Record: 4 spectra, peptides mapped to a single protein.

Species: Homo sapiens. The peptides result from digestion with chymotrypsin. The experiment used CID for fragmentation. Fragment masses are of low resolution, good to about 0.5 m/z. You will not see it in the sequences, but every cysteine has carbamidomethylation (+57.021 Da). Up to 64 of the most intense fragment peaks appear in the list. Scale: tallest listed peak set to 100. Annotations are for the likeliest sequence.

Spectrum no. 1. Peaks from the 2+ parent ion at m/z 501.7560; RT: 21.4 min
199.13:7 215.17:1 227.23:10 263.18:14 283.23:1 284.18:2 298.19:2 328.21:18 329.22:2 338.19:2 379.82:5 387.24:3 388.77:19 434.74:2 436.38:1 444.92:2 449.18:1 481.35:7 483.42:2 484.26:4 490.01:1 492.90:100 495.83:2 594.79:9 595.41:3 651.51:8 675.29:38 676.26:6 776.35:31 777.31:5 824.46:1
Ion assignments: 449.18: y3 +NRC; 675.29: y5 +PE; 338.19: y5^2; 776.35: y6 +T; 388.77: y6^2; 227.23: b2 +IL; 328.21: b3 +T; 824.46: b7; 379.82: y6-18^2; 651.51: b6-17; 199.13: a2; 492.90: parent-18^2; 676.26: y5 M+1; 777.31: y6 M+1
Peptide: ILTPENRC
Confidence in the match: secure

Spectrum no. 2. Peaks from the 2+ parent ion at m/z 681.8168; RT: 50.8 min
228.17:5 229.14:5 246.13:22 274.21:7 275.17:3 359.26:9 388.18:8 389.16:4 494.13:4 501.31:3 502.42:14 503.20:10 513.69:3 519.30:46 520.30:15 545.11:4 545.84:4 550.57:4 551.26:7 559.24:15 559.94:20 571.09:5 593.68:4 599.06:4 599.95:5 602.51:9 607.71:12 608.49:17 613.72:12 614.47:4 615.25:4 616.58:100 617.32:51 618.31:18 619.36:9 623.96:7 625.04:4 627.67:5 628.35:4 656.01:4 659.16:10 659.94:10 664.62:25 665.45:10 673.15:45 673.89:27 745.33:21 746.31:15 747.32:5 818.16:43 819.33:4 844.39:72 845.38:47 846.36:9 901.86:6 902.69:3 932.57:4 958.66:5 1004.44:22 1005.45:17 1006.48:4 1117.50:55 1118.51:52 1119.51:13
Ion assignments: 246.13: y2 +NL; 359.26: y3 +I; 519.30: y4 +C; 618.31: y5 +V; 932.57: y8 +ADQ; 617.32: b5; 745.33: b6 +Q; 844.39: b7 +V; 1004.44: b8 +C; 1117.50: b9 +I; 559.24: b9^2; 616.58: b10^2 +N; 228.17: y2-18; 229.14: y2-17; 501.31: y4-18; 673.15: parent-18^2; 520.30: y4 M+1; 619.36: y5 M+1; 845.38: b7 M+1; 1005.45: b8 M+1
Peptide: NCRADQVCINL
Confidence in the match: secure

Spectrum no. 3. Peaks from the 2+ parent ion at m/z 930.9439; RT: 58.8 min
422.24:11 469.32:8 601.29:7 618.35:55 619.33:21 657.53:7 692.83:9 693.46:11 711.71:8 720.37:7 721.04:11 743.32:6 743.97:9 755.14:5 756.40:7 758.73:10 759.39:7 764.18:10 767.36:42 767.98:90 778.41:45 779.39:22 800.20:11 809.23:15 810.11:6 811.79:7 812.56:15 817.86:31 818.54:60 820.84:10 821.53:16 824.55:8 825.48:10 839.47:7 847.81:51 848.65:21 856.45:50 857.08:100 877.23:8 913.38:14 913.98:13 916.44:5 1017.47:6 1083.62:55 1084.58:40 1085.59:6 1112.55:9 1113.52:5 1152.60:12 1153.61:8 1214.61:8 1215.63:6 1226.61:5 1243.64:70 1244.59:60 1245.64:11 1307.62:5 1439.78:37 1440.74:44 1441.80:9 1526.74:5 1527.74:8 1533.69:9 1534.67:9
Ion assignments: 422.24: y4; 618.35: y6 +PV; 778.41: y7 +C; 1307.62: y11; 1533.69: y13 +PE; 767.36: y13^2; 817.86: y14^2 +T; 824.55: b7; 1083.62: b9 +CV; 1243.64: b10 +C; 1439.78: b12 +PV; 720.37: b12^2; 1526.74: b13 +S; 764.18: b13^2; 856.45: b15^2 +NA; 601.29: y6-17; 1226.61: b10-17; 619.33: y6 M+1; 779.39: y7 M+1; 1084.58: b9 M+1; 1244.59: b10 M+1; 1534.67: y13 M+1
Peptide: ILTPENRCVCPVSNAM
Confidence in the match: secure

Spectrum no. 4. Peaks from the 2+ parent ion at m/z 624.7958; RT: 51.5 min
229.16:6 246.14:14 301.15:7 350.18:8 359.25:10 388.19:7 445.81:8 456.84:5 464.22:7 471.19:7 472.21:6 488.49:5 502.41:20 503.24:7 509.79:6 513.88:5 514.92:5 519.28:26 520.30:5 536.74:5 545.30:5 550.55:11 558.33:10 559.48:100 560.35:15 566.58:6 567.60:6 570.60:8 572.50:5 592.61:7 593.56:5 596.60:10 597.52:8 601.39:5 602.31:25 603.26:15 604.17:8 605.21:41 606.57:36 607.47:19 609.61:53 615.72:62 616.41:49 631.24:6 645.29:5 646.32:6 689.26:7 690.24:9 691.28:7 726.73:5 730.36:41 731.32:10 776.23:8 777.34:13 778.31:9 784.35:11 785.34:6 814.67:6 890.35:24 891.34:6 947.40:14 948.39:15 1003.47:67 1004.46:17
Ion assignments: 246.14: y2 +NL; 359.25: y3 +I; 519.28: y4 +C; 388.19: b3 +CRA; 503.24: b4 +D; 631.24: b5 +Q; 730.36: b6 +V; 890.35: b7 +C; 1003.47: b8 +I; 502.41: b8^2; 559.48: b9^2 +N; 229.16: y2-17; 601.39: y5-17; 615.72: parent-18^2; 520.30: y4 M+1; 731.32: b6 M+1; 891.34: b7 M+1; 1004.46: b8 M+1
Peptide: CRADQVCINL
Confidence in the match: secure

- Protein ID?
  EGF-containing fibulin-like extracellular matrix protein 1 (EFEMP1, Q12805).

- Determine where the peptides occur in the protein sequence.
  NCRADQVCINL (183-193), CRADQVCINL (184-193), ILTPENRC (370-377), ILTPENRCVCPVSNAM (370-385).

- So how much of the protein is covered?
  The coverage comes to 27 of 493 residues, or 5%.